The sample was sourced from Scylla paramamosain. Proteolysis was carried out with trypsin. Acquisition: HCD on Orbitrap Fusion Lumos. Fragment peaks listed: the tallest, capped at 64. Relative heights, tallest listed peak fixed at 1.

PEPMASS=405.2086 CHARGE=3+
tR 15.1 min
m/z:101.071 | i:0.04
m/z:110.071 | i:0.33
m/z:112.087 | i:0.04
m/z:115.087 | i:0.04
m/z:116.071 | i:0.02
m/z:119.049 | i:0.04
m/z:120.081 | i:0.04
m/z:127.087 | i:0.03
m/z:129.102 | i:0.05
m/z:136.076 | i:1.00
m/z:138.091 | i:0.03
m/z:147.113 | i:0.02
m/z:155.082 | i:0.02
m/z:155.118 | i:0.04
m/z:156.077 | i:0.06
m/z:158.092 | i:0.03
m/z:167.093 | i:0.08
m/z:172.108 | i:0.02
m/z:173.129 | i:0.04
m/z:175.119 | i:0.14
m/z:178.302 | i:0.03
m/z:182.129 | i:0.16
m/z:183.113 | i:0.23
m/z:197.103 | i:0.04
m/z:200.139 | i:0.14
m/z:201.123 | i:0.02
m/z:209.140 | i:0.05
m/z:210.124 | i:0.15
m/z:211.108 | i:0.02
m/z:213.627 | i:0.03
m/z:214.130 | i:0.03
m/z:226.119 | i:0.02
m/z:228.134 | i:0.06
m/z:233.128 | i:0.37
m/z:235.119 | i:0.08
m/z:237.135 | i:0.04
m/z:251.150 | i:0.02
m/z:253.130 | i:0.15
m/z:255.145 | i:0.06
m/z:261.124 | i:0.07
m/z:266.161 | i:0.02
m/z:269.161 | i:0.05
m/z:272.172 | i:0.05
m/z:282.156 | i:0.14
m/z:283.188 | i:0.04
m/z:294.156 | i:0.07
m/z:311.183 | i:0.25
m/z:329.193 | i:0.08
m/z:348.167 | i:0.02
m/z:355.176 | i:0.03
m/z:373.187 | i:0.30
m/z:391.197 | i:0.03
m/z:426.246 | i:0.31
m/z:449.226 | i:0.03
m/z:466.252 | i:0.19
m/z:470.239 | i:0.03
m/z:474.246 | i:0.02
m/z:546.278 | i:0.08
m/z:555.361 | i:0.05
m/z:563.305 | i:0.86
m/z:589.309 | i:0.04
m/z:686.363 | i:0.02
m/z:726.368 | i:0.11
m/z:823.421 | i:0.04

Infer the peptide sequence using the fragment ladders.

The neutral mass is 1212.604 Da for the 3+ precursor at m/z 405.2086.

y series | from C-terminus | start H2O + H+ (19.018):
y1 156.077: +137.059 = H
y2 253.130: +97.053 = P
y4 466.252: +213.122 = perhaps G + R, or N + V (order unknown)
y5 563.305: +97.053 = P
y6 726.368: +163.063 = Y
y7 823.421: +97.053 = P
Last y ion to whole peptide (MH+): 390.19 = a gap (residues unknown)

b ions in order from the N-terminus, measured from a proton (1.007):
b2 228.134: +227.127 = perhaps A + R, or L/I + N, or Q + V (order unknown)
b3 391.197: +163.063 = Y

So far the sequence reads [227.127 Da]YPYP[213.122 Da]PH, with masses in place of the unread parts.

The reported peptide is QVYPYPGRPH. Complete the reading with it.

227.127 = QV (calculated 227.127)
213.122 = GR (calculated 213.123)
Its calculated mass is 1212.604 Da, and the precursor gives 1212.604.

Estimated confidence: 99%
Fragment annotation: 101.071 -> a(1), 110.071 -> Imm-H, 112.087 -> Imm-R-NH3, 127.087 -> int(PG-CO), 136.076 -> Imm-Y, 155.082 -> int(PG), 156.077 -> y(1), 200.139 -> a(2), 210.124 -> b(2)-H2O, 211.108 -> b(2)-NH3, 214.130 -> int(GR), 228.134 -> b(2), 233.128 -> int(YP-CO), 235.119 -> y(2)-H2O, 253.130 -> y(2), 261.124 -> int(YP), 282.156 -> y(5)++, 311.183 -> int(PGR), 355.176 -> y(6)-NH3++, 373.187 -> b(3)-H2O, 391.197 -> b(3), 449.226 -> y(4)-NH3, 466.252 -> y(4), 470.239 -> b(4)-H2O, 474.246 -> int(YPGR), 546.278 -> y(5)-NH3, 563.305 -> y(5), 726.368 -> y(6), 823.421 -> y(7)